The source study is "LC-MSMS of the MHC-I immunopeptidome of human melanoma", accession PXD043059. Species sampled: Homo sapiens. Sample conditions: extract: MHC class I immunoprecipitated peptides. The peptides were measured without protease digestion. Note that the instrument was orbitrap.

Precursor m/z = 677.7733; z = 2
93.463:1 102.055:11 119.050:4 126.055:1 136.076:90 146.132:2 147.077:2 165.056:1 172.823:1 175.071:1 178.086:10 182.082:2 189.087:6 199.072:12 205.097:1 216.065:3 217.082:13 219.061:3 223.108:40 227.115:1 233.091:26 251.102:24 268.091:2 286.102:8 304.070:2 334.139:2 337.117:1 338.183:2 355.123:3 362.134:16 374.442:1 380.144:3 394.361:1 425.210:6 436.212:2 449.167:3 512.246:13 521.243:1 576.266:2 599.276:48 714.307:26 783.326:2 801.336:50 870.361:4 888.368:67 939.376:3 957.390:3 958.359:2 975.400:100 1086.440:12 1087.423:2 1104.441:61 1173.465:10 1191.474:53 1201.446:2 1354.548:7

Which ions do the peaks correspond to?
y1 +Y: 182.082
y2 +R: 338.183
y3 +S: 425.210
y4 +S: 512.246
y5 +S: 599.276
y6 +D: 714.307
y7 +S: 801.336
y8 +S: 888.368
y9 +S: 975.400
y10 +E: 1104.441
y11 +S: 1191.474
b2 +YS: 251.102
b3 +E: 380.144
b11: 1173.465
y7-18: 783.326
y8-18: 870.361
y9-18: 957.390
y10-18: 1086.440
y10-17: 1087.423
b2-18: 233.091
b3-18: 362.134
b4-18: 449.167
a2: 223.108
internal SS-28: 147.077
internal SS: 175.071
internal SE-28: 189.087
internal SE-18: 199.072
internal SE: 217.082
imm E: 102.055
imm Y: 136.076

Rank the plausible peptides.
YSESSSDSSSRY [99%]

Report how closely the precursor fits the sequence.
By calculation the m/z is 677.7733, which means an error of 0.0 ppm.

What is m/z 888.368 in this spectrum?
You are looking at y8 at m/z 888.368, which corresponds to the last 8 residues (SSDSSSRY), charge 1+.